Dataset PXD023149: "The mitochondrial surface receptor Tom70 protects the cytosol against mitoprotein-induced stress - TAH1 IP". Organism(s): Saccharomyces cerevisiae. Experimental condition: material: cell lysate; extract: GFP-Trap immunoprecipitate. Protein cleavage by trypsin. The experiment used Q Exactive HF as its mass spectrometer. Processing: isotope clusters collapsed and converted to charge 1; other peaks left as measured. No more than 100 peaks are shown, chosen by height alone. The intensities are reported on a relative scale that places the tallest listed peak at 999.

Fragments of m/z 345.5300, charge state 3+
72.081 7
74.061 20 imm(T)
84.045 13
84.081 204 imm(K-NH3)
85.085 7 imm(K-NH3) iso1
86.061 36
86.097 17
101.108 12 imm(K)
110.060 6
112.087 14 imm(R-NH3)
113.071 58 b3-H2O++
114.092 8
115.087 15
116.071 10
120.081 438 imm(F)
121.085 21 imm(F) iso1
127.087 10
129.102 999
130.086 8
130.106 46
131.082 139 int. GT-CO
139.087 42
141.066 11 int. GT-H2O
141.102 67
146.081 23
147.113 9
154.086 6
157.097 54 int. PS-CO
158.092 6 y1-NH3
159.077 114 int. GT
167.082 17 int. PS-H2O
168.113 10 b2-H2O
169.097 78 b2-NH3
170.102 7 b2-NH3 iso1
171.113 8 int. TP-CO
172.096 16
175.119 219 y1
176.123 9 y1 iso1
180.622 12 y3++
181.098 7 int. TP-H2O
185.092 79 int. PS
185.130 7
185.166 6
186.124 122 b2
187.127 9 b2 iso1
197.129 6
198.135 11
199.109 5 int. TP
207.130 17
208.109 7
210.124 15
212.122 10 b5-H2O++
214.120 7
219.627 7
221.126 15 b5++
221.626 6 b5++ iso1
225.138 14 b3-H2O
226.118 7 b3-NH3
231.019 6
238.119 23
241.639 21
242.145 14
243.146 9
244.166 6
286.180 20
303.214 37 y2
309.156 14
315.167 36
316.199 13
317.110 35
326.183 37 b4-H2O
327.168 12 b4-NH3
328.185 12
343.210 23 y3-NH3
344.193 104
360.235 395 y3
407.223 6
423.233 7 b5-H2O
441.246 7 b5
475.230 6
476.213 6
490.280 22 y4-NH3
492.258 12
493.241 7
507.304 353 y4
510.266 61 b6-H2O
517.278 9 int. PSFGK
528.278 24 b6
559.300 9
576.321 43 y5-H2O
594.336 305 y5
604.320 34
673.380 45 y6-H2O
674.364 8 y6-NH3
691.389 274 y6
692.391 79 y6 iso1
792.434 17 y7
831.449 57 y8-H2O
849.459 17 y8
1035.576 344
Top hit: GKGTPSFGKR
Assignment confidence: secure, 99%
PTMs: none
Mass error: +1.2 ppm
Share of listed intensity explained: 62%
Bond coverage: 8 of 9
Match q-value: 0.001
Neutral mass: 1033.568 Da